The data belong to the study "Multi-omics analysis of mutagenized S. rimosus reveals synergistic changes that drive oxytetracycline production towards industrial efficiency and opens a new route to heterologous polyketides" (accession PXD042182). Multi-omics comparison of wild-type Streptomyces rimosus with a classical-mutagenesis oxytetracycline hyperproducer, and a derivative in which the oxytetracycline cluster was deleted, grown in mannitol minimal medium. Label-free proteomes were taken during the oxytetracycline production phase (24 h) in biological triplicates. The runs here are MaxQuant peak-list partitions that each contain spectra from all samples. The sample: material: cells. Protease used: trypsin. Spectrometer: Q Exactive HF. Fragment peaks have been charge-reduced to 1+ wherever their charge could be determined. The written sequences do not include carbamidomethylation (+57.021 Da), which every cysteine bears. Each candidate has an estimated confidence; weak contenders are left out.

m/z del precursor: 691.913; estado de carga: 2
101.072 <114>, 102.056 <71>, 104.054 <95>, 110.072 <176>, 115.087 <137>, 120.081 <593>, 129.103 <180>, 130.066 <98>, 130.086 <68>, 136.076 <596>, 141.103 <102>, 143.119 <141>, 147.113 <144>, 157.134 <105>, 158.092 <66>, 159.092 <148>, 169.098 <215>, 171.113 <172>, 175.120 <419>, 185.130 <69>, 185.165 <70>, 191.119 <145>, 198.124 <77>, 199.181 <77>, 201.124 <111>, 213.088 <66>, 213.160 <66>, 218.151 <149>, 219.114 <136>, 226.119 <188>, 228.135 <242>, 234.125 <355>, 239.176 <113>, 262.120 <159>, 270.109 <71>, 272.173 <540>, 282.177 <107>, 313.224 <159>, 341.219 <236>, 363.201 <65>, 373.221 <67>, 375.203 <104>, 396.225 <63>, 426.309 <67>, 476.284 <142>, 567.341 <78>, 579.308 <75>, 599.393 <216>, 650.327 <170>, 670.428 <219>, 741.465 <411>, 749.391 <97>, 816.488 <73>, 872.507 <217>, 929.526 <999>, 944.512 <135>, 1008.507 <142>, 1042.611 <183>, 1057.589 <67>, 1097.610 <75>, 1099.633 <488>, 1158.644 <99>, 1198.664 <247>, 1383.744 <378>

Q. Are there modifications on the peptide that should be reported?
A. No, nothing to report.

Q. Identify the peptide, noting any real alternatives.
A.
1) IGIGLGMAAPTILR 99%

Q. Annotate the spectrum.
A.
175.12,y1
599.39,y5
670.43,y6
741.47,y7
872.51,y8
929.53,y9
1042.61,y10
1099.63,y11
171.11,b2
341.22,b4
158.09,y1-NH3
143.12,a2
313.22,a4
228.14,int(GIG)
104.05,immonium M